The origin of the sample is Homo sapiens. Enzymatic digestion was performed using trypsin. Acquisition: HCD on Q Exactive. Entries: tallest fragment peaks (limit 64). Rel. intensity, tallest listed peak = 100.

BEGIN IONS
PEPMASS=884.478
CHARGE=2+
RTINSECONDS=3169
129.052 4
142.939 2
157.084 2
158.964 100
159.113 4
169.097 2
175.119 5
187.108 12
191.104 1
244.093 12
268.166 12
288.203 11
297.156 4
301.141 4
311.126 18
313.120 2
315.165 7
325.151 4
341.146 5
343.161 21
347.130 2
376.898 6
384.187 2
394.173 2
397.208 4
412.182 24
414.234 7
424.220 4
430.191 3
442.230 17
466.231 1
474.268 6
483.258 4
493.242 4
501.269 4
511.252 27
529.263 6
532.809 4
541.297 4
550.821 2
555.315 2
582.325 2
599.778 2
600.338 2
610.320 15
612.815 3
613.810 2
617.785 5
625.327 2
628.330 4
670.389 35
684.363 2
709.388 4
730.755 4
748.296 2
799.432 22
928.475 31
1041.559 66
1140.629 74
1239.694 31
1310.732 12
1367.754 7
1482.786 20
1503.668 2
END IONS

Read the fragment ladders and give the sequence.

Precursor m/z 884.478 at 2+ works out to 1766.941 Da neutral mass.

y series | from C-terminus | start H2O + H+ (19.018):
y1 175.119: +156.101 = R
y2 288.203: +113.084 = L/I
y? 474.268: +186.065 = a gap (could be W, or A + D, or E + G, in either order)
y? 670.389: +196.121 = a gap (could be P + V, in either order)
y? 799.432: +129.043 = E
y? 928.475: +129.043 = E
y? 1041.559: +113.084 = L/I
y? 1140.629: +99.070 = V
y? 1239.694: +99.065 = V
y? 1310.732: +71.038 = A
y? 1367.754: +57.022 = G
y? 1482.786: +115.032 = possibly D
Gap between the last y ion and the whole peptide (MH+): 285.16 = a gap (could be E + R, or V + W, in either order)

From a start of one proton (1.007), the b ions read from the N-terminal end:
b2 187.108: +186.101 = a gap (could be S + V, in either order)
b? 529.263: +342.155 = unidentified residues
b? 628.330: +99.067 = V

Joining the ladders at b 187.108 and y 1482.786: 99.06 = V

These steps get as far as [186.101 Da]V[115.032 Da]GAVVLEE[196.121 Da][186.065 Da]LR, leaving the gaps open. Any L could be I.

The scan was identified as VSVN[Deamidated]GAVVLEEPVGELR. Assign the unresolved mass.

VS weighs 186.100, for the gap of 186.101.
N[Deamidated] weighs 115.027, for the gap of 115.032.
PV weighs 196.121, for the gap of 196.121.
GE weighs 186.064, for the gap of 186.065.
The whole peptide comes to 1766.941 Da, against 1766.941 measured.

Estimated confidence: very strong
Assignments: 175.119 y1 +R, 288.203 y2 +L, 474.268 y4 +GE, 670.389 y6 +PV, 799.432 y7 +E, 928.475 y8 +E, 1041.559 y9 +L, 1140.629 y10 +V, 1239.694 y11 +V, 1310.732 y12 +A, 1367.754 y13 +G, 1482.786 y14 +N[Deamidated], 187.108 b2 +VS, 529.263 b6, 628.330 b7 +V, 169.097 b2-H2O, 268.166 b3-H2O, 511.252 b6-H2O, 610.320 b7-H2O, 709.388 b8-H2O, 159.113 a2, 501.269 a6, 600.338 a7, 244.093 int. N[Deamidated]GA, 343.161 int. VN[Deamidated]GA